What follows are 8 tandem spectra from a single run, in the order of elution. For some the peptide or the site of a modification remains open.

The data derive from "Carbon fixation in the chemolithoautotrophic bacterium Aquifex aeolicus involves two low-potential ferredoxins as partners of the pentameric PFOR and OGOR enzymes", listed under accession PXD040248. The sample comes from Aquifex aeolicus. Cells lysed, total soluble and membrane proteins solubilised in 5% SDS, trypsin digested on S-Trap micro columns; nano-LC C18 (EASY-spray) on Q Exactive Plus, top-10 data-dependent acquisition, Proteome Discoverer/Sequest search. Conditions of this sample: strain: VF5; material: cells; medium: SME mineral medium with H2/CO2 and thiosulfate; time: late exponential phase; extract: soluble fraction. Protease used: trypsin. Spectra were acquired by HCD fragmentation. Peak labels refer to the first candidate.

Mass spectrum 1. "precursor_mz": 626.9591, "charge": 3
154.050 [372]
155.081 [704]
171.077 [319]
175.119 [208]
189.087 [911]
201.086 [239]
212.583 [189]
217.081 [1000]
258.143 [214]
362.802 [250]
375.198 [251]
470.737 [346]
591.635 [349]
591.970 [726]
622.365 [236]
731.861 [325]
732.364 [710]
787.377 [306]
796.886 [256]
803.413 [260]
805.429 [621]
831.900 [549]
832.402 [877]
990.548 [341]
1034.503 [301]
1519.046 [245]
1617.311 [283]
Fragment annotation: 622.365 = y5 | 1034.503 = y8 +HTC(pam) | 731.861 = y12++ | 831.900 = y14++ +AE | 217.081 = b2 +SE | 258.143 = y2-NH3 | 787.377 = y13-H2O++ | 189.087 = a2 | 832.402 = y14++ iso1
ID: SEAELAEDHTC(pam)PIHQK
Estimated confidence: 0.35
Alternative assignments: none in contention
Neutral mass: 1877.855 Da

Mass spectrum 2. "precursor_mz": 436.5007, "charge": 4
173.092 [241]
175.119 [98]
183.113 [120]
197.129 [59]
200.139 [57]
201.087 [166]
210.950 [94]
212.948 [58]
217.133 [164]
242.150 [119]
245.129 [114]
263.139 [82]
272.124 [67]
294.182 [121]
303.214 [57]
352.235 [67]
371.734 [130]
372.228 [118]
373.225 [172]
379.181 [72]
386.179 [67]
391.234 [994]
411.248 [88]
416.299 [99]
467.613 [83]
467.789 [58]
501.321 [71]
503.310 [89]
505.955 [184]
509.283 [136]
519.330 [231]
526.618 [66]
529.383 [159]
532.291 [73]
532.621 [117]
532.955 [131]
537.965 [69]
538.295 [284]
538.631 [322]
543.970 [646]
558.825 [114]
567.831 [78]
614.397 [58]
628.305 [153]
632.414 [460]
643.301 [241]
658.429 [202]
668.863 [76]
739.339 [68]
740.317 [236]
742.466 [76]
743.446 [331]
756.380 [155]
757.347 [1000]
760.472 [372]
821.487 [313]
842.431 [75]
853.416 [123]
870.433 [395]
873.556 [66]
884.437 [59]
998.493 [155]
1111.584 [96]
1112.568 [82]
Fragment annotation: 294.182 = y2 +FK | 391.234 = y3 +P | 519.330 = y4 +K | 632.414 = y5 +L | 760.472 = y6 +Q | 873.556 = y7 +I | 467.613 = y11+++ | 543.970 = y13+++ +N(deam)N | 870.433 = b7 | 1111.584 = b9 +IQ | 373.225 = y3-H2O | 501.321 = y4-H2O | 743.446 = y6-NH3 | 372.228 = y6-NH3++ | 842.431 = a7 | 386.179 = int. N(deam)NR
ID: IN(deam)NRLEEIQLKPFK
Estimated confidence: 0.55
Alternative assignments: INN(deam)RLEEIQLKPFK (confidence 0.40)
Source protein: Pyruvate carboxylase c-terminal domain (pycA, O67484); Location: 537-550; Neutral mass: 1741.974 Da

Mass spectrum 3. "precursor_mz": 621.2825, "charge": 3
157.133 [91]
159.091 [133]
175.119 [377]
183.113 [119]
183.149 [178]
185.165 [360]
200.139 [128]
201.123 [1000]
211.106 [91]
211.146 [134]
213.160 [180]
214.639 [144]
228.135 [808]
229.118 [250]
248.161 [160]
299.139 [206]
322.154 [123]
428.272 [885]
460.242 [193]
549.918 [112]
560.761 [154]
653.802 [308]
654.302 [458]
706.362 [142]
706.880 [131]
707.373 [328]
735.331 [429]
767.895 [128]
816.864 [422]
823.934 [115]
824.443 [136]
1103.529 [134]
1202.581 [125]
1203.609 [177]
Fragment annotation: 175.119 = y1 +R | 428.272 = y3 +PR | 214.639 = y3++ | 706.362 = y5 +YD | 560.761 = y9++ | 653.802 = y10++ +W | 735.331 = y11++ +Y | 816.864 = y12++ +Y | 229.118 = b2 +DI | 211.106 = b2-H2O | 201.123 = a2 | 159.091 = imm. W | 654.302 = y10++ iso1
ID: DIYYWNQGDYDPRR at M+1
Estimated confidence: 0.99
Alternative assignments: none in contention
Molecular formula: C84H113N23O26; Matched intensity: 54%; Bond coverage: 7 of 13; Source protein: Carbamoyl phosphate synthase small chain (carA, O66727); Location: 165-178; Neutral mass: 1860.826 Da (M+1 peak)

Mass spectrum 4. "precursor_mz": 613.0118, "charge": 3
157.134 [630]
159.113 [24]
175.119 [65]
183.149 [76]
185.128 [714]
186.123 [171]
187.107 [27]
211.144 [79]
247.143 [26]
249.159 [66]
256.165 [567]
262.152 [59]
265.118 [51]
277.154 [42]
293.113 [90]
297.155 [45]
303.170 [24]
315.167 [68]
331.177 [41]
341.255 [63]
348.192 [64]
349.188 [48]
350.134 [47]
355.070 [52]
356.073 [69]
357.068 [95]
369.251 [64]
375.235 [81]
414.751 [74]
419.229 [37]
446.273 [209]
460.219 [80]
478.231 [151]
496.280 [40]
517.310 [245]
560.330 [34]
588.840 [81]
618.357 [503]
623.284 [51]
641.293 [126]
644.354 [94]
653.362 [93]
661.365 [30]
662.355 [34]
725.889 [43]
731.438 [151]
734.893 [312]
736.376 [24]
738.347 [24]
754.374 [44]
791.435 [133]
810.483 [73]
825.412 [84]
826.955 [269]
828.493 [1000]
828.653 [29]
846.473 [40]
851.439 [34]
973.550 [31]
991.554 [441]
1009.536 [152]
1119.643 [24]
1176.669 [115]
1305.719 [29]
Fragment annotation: 175.119 = y1 +R | 262.152 = y2 +S | 375.235 = y3 +L | 446.273 = y4 +A | 517.310 = y5 +A | 618.357 = y6 +T | 731.438 = y7 +L | 828.493 = y8 +P | 414.751 = y8++ | 991.554 = y9 +Y | 496.280 = y9++ | 1119.643 = y10 +K | 560.330 = y10++ | 1176.669 = y11 +G | 588.840 = y11++ | 1305.719 = y12 +E | 653.362 = y12++ | 734.893 = y13++ +Y | 791.435 = y14++ +L | 826.955 = y15++ +A | 185.128 = b2 +AL | 256.165 = b3 +A | 369.251 = b4 +L | 846.473 = b8 | 1009.536 = b9 +Y | 810.483 = y8-H2O | 973.550 = y9-H2O | 644.354 = y12-H2O++ | 725.889 = y13-H2O++ | 157.134 = a2 | 341.255 = a4 | 183.149 = int. PL-CO | 186.123 = int. GK | 211.144 = int. PL | 249.159 = int. LY-CO | 265.118 = int. YE-CO | 277.154 = int. LY | 293.113 = int. YE | 297.155 = int. EGK-H2O | 315.167 = int. EGK | 348.192 = int. ALY | 349.188 = int. GKY | 350.134 = int. YEG | 478.231 = int. YEGK
ID: ALALYEGKYPLTAALSR
Estimated confidence: 0.99
Alternative assignments: none in contention
Molecular formula: C85H137N21O24; Error: -0.5 ppm; Matched intensity: 89%; Bond coverage: 15 of 16; Source protein: Argininosuccinate synthase (argG, O67213); Location: 78-94; Neutral mass: 1836.014 Da

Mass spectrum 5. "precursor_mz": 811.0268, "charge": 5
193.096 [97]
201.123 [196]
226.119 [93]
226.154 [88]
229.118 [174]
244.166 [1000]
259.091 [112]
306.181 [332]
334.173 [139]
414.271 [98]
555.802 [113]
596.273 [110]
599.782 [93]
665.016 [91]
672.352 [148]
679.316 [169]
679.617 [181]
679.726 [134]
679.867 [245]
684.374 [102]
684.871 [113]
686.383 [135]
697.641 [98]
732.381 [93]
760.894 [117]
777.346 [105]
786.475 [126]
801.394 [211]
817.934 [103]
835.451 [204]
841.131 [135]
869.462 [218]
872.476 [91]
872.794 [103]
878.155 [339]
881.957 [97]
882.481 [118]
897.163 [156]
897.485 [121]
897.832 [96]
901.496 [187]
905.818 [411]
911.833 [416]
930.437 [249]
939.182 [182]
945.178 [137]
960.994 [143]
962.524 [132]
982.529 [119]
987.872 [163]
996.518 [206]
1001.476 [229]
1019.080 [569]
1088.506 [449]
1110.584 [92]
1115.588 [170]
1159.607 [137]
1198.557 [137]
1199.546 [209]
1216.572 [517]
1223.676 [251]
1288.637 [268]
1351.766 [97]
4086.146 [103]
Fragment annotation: 244.166 = y2 +PK | 414.271 = y4 +GI | 672.352 = y6 +EE | 801.394 = y7 +E | 930.437 = y8 +E | 1001.476 = y9 +A | 1088.506 = y10 +S | 1216.572 = y11 +Q | 306.181 = b5++ | 869.462 = b7 +EE | 982.529 = b8 +I | 1110.584 = b9 +Q | 555.802 = b9++ | 1223.676 = b10 +L | 1351.766 = b11 +K | 962.524 = b16++ | 1019.080 = b17++ +I | 679.726 = b17+++ | 835.451 = b23+++ | 878.155 = b24+++ +Q | 911.833 = b25+++ +T | 226.154 = y2-H2O | 1198.557 = y11-H2O | 1199.546 = y11-NH3 | 599.782 = y11-H2O++ | 201.123 = int. TV | 226.119 = int. PQ | 259.091 = int. EE | 686.383 = int. PFKEAI
ID: INNRLEEIQLKPFKEAIPQGGGAQTVQSAEEEEGIPK at M+3
Estimated confidence: 0.95
Alternative assignments: none in contention
Molecular formula: C176H287N49O60; Matched intensity: 58%; Bond coverage: 19 of 36; Source protein: Pyruvate carboxylase c-terminal domain (pycA, O67484); Location: 537-573; Neutral mass: 4050.098 Da (M+3 peak)

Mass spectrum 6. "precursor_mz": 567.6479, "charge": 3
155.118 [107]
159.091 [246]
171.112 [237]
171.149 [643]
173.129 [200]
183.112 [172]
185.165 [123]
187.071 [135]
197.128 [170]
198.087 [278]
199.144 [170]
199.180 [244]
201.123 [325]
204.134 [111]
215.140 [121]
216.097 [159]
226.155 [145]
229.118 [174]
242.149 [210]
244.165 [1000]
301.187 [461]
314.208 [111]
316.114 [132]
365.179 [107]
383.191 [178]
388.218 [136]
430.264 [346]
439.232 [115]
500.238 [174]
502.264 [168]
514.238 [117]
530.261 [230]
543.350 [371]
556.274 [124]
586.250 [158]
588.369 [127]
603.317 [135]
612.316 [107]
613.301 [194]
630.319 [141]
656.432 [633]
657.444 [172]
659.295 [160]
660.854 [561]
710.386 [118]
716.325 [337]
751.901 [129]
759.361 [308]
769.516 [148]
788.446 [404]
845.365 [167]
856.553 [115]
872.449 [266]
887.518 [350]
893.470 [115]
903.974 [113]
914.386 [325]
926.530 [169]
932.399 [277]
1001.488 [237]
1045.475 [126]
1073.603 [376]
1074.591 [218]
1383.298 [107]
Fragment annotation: 588.369 = y5 | 788.446 = y7 +AE | 887.518 = y8 +V | 1073.603 = y9 +W | 199.144 = b2 +VV | 171.149 = a2 | 159.091 = imm. W
ID: VVEEGIWVAEEALKK at M+1
Estimated confidence: 0.90
Alternative assignments: none in contention
Molecular formula: C78H126N18O24; Matched intensity: 16%; Bond coverage: 5 of 14; Source protein: KaiC domain-containing protein (aq_204, O66582); Location: 17-31; Neutral mass: 1699.922 Da (M+1 peak)

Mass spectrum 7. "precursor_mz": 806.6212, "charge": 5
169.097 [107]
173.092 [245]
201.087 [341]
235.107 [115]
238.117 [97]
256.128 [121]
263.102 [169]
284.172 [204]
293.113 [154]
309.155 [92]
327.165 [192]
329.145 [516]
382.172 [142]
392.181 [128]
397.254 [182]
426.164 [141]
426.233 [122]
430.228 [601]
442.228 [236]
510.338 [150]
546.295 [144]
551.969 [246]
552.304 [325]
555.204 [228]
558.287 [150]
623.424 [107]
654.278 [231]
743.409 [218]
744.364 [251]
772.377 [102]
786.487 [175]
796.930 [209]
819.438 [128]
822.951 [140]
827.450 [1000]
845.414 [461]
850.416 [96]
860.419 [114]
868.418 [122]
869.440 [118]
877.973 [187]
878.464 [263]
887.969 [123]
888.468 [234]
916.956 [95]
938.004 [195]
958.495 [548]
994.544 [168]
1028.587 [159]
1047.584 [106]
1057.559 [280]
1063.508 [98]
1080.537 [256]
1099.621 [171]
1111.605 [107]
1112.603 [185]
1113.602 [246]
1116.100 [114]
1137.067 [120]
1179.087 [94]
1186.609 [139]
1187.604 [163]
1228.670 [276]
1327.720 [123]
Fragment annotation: 284.172 = y2 +HK | 397.254 = y3 +I | 510.338 = y4 +I | 623.424 = y5 +L | 786.487 = y6 +Y | 1028.587 = y8 +NQ | 1099.621 = y9 +A | 1228.670 = y10 +E | 743.409 = y13++ +SAV | 827.450 = y15++ +PA | 551.969 = y15+++ | 877.973 = y16++ +T | 201.087 = b2 +AE | 329.145 = b3 +Q | 442.228 = b4 +I | 1137.067 = b19++ | 869.440 = b15-NH3++ | 1179.087 = b20-NH3++ | 173.092 = a2 | 169.097 = int. PA | 238.117 = int. PAS-H2O | 256.128 = int. PAS | 327.165 = int. PASA | 392.181 = int. LYD | 426.233 = int. PASAV | 552.304 = y15+++ iso1
ID: AEQILYDTEDHKVVLFEELTPASAVEANQYLIIHK at M+2
Estimated confidence: 0.99
Alternative assignments: none in contention
Molecular formula: C183H284N44O58; Matched intensity: 45%; Bond coverage: 14 of 34; Source protein: Metallo-beta-lactamase domain-containing protein (aq_990, O67114); Location: 2-36; Neutral mass: 4028.070 Da (M+2 peak)

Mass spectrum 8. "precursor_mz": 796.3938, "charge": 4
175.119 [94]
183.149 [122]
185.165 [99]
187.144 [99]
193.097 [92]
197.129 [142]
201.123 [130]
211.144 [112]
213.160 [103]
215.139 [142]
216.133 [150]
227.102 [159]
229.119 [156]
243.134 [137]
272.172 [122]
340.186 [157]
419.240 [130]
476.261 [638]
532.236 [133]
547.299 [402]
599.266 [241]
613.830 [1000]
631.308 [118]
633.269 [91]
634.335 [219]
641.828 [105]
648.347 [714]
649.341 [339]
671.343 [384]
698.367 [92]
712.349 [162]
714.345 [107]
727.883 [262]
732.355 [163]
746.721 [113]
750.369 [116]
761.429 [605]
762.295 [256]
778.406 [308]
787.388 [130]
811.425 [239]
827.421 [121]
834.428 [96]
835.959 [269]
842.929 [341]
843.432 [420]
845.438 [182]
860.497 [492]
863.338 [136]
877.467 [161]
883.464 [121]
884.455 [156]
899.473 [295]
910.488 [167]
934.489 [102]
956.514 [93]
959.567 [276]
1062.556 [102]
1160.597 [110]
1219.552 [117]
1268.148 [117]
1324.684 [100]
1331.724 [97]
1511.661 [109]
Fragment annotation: 175.119 = y1 +R | 272.172 = y2 +P | 419.240 = y3 +F | 476.261 = y4 +G | 547.299 = y5 +A | 648.347 = y6 +T | 761.429 = y7 +I | 860.497 = y8 +V | 959.567 = y9 +V | 1331.724 = y13 | 835.959 = y16++ +PLE | 229.119 = b2 +VE | 750.369 = b7 | 1219.552 = b12 | 1511.661 = b14 +YE | 532.236 = b5-H2O | 631.308 = b6-H2O | 732.355 = b7-H2O | 201.123 = a2 | 340.186 = int. EPL | 599.266 = int. PLEGSD
ID: VEGYTVTPEGEGYEPLEGSDIVVITAGFPR at M+1
Estimated confidence: 0.90
Alternative assignments: none in contention
Molecular formula: C143H217N33O49; Matched intensity: 40%; Bond coverage: 14 of 29; Source protein: Malate dehydrogenase 1 (mdh1, O67655); Location: 68-97; Neutral mass: 3181.546 Da (M+1 peak)